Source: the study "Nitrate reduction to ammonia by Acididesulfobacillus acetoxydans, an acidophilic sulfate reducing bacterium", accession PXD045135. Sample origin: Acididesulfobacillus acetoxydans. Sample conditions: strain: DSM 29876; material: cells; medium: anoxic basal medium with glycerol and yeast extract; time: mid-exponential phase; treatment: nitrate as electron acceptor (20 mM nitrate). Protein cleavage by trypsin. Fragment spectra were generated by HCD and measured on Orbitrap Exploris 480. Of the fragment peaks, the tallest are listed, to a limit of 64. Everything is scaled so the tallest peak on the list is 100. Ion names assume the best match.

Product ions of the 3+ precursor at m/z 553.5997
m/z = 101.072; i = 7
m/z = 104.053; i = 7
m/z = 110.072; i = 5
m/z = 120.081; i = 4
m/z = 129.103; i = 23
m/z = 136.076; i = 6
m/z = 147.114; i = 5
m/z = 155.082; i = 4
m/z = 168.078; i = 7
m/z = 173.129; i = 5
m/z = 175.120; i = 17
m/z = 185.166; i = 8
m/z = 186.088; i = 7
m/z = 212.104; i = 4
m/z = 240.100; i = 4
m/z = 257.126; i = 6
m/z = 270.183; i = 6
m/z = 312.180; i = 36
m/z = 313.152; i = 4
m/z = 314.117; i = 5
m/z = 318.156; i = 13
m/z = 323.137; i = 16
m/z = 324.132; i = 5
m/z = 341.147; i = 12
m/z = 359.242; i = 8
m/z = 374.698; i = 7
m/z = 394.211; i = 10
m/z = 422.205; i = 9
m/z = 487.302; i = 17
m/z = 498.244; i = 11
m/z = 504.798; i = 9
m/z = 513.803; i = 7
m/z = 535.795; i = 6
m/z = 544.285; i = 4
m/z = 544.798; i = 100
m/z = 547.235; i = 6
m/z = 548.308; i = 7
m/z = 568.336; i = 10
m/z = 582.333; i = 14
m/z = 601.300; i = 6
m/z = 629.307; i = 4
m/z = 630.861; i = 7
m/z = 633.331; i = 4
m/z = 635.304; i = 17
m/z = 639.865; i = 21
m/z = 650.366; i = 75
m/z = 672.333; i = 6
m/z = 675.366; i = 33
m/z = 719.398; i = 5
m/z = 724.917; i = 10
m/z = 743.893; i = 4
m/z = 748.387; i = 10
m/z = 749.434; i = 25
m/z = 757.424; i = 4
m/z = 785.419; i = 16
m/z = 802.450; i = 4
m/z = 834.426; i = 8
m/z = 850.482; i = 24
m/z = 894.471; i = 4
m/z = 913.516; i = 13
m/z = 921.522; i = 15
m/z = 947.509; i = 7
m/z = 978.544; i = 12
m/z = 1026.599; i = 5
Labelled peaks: y1 147.11; y6 719.40; y7 834.43; y8 947.51; y10++ 629.31; y1-H2O 129.10; b3-NH3 314.12; b5-H2O 547.24; a1 101.07; Imm-M 104.05; Imm-Y 136.08
First choice: QAMAYM(ox)LDEDTVKK (high)
PTMs: oxidation on M6 | Formula: C70H115N17O25S2 | Calculated mass: 1657.7691 Da | Explained intensity: 11% | Bond coverage: 5 of 13 | Protein match: Large ribosomal subunit protein bL17 (rplQ, A0A8S0W6V1) | Position in protein: 61-74 | Precursor neutral mass: 1657.777 Da | Residues the ladder does not order: Q1-A4, Y5-M6, E9-K13
Probable second peptide in the scan: SLREDALKLHADHR (3+, m/z 554.30): y1 175.12; y2 312.18; y4 498.24; b5 601.30; y5 635.30; b6 672.33; y6 748.39; b7 785.42; b8 913.52; b9 1026.60